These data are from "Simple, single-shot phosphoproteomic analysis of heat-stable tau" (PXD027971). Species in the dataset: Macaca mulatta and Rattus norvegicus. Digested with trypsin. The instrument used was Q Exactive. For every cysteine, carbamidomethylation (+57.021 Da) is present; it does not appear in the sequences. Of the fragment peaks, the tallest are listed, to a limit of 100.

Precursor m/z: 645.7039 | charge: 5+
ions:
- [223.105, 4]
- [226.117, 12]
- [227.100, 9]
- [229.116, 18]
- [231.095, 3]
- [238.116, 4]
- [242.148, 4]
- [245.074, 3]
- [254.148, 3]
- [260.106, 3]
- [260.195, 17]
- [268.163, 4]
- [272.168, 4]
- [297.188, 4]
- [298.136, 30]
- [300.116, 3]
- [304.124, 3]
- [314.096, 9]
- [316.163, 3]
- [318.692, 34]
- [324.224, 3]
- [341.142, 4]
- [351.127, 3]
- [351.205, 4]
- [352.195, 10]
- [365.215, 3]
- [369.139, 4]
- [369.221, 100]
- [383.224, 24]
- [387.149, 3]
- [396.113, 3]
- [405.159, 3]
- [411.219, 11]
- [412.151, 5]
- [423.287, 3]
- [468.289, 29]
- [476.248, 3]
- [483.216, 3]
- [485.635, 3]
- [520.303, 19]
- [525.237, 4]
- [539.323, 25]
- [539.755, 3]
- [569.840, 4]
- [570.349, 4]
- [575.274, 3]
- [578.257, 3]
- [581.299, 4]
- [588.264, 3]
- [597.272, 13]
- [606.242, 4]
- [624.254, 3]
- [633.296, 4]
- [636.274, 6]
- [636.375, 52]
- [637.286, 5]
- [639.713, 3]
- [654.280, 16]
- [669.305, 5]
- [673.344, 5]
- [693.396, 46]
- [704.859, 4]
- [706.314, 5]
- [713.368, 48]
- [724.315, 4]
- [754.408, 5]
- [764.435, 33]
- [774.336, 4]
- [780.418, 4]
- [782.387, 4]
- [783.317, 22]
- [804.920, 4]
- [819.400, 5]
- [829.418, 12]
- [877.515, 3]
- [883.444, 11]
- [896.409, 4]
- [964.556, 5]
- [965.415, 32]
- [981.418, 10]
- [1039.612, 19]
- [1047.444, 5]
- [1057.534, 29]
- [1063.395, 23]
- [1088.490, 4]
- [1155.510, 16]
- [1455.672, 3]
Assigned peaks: {"272.168": "y2 +PR", "369.221": "y3 +P", "468.289": "y4 +V", "539.323": "y5 +A", "636.375": "y6 +P", "318.692": "y6^2", "693.396": "y7 +G", "764.435": "y8 +A", "877.515": "y9 +L", "964.556": "y10 +S", "231.095": "b2 +ET", "405.159": "b4 +SS", "352.195": "y3-NH3", "300.116": "b3-H2O", "387.149": "b4-H2O", "981.418": "b10-H2O", "226.117": "AGP internal", "242.148": "LAG internal", "268.163": "PAV internal", "316.163": "PAF internal", "365.215": "PAVP internal", "581.299": "PQNLQ internal"}
Candidate: ETSSPASPQNLQSDTPAFSY[Phospho]ASLAGPAVPPR via the M+1 peak, probability 0.45; or ETSSPAS[Phospho]PQNLQSDTPAFSYASLAGPAVPPR via the M+1 peak, probability 0.30
Same sequence; the site is what is uncertain.
Observed mass: 3223.483 Da (M+1 peak)